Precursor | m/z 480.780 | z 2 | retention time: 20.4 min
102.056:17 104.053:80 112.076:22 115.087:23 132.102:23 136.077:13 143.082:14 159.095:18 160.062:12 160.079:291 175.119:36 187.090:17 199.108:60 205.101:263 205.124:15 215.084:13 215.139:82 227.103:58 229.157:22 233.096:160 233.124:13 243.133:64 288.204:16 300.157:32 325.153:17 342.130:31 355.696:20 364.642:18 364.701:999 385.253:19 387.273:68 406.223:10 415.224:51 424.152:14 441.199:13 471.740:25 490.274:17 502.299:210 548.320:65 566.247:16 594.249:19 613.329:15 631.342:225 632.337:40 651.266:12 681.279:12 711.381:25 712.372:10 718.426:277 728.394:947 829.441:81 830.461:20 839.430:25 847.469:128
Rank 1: IEGIYRPI
How sure: very strong, 99%
Modified residues: none; Elemental formula: C45H73N11O12; Theoretical neutral mass: 959.5440 Da; Explained intensity: 18%; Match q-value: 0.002; Termini: one end was not made by the enzyme; Order not shown by the fragments: none
What each peak is: imm(E) 102.056, y1 132.102, imm(Y) 136.077, a2 215.139, y2 229.157, b2 243.133, b3 300.157, y3 385.253, b7-H2O^2 406.223, b7^2 415.224, y4 548.320, y6 718.426, b7 829.441, y7 847.469

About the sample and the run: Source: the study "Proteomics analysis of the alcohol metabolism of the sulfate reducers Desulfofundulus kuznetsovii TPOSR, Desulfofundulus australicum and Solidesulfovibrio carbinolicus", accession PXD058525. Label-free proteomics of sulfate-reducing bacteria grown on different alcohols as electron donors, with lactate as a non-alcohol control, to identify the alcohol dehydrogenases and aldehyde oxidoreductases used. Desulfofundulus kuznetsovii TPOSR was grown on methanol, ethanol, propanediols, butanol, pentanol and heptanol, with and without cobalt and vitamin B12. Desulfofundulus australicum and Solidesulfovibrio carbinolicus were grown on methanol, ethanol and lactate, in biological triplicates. The sample: organism: Desulfofundulus kuznetsovii; strain: TPOSR; material: cells; genotype: wild type; treatment: electron donor: lactate (control); dose: 20 mM; time: mid-exponential phase; setting: 55 °C. Protease for the digest: trypsin. For these measurements the instrument was Orbitrap Exploris 480 and fragmentation was done by HCD.